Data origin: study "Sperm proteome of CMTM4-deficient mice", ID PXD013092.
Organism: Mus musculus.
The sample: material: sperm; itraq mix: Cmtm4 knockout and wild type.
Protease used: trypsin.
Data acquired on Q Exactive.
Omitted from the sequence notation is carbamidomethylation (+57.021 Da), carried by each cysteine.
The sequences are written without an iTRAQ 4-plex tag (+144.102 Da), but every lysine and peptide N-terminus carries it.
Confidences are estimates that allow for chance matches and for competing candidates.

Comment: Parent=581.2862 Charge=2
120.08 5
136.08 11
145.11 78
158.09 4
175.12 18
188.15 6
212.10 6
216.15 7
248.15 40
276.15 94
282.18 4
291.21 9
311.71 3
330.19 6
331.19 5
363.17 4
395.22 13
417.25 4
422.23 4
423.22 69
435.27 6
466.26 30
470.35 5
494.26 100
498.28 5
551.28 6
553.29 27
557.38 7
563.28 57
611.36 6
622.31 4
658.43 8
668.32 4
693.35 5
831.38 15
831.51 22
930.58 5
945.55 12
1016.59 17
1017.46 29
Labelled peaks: 494.26 = b2 | 145.11 = tag ion | 466.26 = a2 | 175.12 = y1 | 831.38 = y6 | 136.08 = Imm-Y | 693.35 = b4 | 331.19 = b1 | 622.31 = b3 | 668.32 = y5 | 363.17 = internal YQA | 158.09 = y1-NH3
Match: WYQAYMR, 99%
PTMs: only the fixed ones; Chemical formula: C52[13C]3H76N13[15N]O12S; Error: +1.7 ppm; Explained intensity: 37%; Bond coverage: 5 of 6; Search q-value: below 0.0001; Residues whose order the peaks leave open: Y5-M6